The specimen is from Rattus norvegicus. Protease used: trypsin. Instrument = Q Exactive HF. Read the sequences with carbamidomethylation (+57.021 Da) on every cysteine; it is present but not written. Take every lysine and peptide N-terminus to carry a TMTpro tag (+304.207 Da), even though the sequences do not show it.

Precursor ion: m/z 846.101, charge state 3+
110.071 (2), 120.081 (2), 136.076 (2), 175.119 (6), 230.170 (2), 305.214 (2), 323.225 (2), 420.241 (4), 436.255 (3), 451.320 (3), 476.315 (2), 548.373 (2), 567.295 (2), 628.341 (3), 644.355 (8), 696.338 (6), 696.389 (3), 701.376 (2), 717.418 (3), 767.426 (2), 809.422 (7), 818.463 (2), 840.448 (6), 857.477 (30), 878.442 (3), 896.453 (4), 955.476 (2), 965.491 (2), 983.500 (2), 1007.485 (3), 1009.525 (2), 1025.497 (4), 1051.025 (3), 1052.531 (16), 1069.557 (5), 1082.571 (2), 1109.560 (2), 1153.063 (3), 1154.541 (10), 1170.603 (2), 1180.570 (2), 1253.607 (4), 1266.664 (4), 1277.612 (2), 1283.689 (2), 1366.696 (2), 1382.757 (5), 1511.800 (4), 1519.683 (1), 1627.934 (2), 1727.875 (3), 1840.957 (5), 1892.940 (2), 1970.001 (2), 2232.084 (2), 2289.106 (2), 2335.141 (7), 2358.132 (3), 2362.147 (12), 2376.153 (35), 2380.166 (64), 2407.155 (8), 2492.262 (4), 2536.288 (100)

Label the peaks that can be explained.
175.119: y(1) +R, 644.355: y(5), 857.477: y(7) +GR, 1069.557: y(9) +PD, 1170.603: y(10) +T, 1283.689: y(11) +L, 1382.757: y(12) +V, 1511.800: y(13) +E, 1727.875: y(15) +SE, 1840.957: y(16) +L, 1970.001: y(17) +E, 1051.025: y(18)++ +M, 436.255: b(1) +M, 567.295: b(2) +M, 696.338: b(3) +E, 809.422: b(4) +L, 896.453: b(5) +S, 1025.497: b(6) +E, 1154.541: b(7) +E, 1253.607: b(8) +V, 1366.696: b(9) +L, 1892.940: b(14), 840.448: y(7)-NH3, 955.476: y(8)-NH3, 1052.531: y(9)-NH3, 1266.664: y(11)-NH3, 878.442: b(5)-H2O, 1007.485: b(6)-H2O, 2536.288: p, 305.214: cleaved tag

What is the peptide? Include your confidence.
MMELSEEVLTPDGRPIQMR - 0.99

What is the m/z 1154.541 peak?
You are looking at b(7) at m/z 1154.541, which corresponds to the first 7 residues (MMELSEE), charge 1+.

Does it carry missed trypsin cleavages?
Missed sites: 0.